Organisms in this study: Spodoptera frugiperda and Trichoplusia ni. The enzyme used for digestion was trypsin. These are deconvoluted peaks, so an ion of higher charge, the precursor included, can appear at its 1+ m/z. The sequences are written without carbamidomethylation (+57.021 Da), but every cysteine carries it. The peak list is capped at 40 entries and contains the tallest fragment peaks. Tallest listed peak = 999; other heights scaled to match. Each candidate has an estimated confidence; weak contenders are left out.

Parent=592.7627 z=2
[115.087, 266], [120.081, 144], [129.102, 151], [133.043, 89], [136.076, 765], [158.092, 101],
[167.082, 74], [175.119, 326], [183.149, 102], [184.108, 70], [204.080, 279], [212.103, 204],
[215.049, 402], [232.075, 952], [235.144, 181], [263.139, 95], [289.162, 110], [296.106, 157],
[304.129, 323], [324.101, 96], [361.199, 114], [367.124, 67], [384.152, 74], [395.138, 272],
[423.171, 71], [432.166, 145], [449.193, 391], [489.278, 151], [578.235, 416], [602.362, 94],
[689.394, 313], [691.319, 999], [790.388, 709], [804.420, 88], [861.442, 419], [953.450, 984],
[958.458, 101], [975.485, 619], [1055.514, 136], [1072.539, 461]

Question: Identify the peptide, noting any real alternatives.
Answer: ACYVLECGGR, 99%

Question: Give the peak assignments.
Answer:
133.043 imm(C(cam))
136.076 imm(Y)
158.092 y1-NH3
175.119 y1
204.080 a2
232.075 b2
235.144 internal YV-CO
263.139 internal YV
289.162 y3
296.106 internal CY-CO
324.101 internal CY
395.138 b3
423.171 internal CYV
432.166 y4-NH3
449.193 y4
578.235 y5
691.319 y6
790.388 y7
953.450 y8

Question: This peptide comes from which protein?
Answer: SHC-transforming protein 1 (LOC118273746, A0A9R0DYA2, Spodoptera frugiperda), residues 153 to 162; number of other genes with the same peptide: 2.

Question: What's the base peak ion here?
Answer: At m/z 691.319 the ion is y6, which denotes the last 6 residues (LECGGR), charge 1+.

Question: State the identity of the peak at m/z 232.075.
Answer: The peak at m/z 232.075 is assigned to b2, which represents the first 2 residues (AC), charge 1+.